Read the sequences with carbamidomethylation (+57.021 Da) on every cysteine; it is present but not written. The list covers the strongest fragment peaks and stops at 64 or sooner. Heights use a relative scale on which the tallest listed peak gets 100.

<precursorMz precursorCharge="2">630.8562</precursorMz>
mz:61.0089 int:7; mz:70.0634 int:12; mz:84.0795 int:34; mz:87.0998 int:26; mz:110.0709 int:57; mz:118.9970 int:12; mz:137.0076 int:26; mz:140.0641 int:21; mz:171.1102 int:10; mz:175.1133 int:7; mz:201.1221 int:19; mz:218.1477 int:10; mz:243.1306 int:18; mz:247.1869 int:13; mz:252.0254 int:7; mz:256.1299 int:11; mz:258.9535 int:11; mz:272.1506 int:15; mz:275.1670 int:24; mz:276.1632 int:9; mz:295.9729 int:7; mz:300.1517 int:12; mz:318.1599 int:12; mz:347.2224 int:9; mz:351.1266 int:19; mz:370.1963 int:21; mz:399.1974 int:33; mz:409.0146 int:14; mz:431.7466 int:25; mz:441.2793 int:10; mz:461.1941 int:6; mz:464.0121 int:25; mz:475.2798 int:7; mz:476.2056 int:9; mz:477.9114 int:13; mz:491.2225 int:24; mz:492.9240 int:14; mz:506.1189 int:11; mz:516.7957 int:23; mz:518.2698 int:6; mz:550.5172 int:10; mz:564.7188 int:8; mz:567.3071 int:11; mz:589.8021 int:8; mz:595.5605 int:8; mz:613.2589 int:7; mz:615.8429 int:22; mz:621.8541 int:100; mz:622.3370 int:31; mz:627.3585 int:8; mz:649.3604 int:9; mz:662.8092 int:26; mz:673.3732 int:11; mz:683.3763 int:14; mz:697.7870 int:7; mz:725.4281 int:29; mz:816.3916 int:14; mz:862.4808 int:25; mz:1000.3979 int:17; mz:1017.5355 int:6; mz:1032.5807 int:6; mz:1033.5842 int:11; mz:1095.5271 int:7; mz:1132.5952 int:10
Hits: {"EVAVHLHSLGAK": "high"}
Mods: none
Formula: C56H93N17O16
Error: -0.6 ppm
Bonds covered: 8 of 11
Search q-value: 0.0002
Source protein: fructose-bisphosphate aldolase (L484_022958, W9RFS1)
Protein positions: 25-36
Order not fixed by the main ion series: E1-V2, S8-L9, A11-K12
Ions assigned: 84.0795 -> imm(K-NH3) | 110.0709 -> imm(H) | 201.1221 -> a2+ | 218.1477 -> y2+ | 275.1670 -> y3+ | 300.1517 -> b3+ | 431.7466 -> y8++ | 475.2798 -> y5+ | 516.7957 -> y10++ | 518.2698 -> b5-H2O+ | 621.8541 -> prec-H2O++ | 622.3370 -> prec-NH3++ | 649.3604 -> b6+ | 725.4281 -> y7+ | 862.4808 -> y8+ | 1032.5807 -> y10+

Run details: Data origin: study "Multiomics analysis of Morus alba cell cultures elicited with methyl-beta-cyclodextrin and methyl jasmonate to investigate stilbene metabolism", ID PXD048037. The sample was taken from Morus alba. Sample conditions: material: suspension culture cells; extract: total protein, phenol extraction, tryptic digest. The proteins were cleaved with trypsin. The instrument in this experiment was 6550 iFunnel Q-TOF LC/MS; ions were fragmented by CID.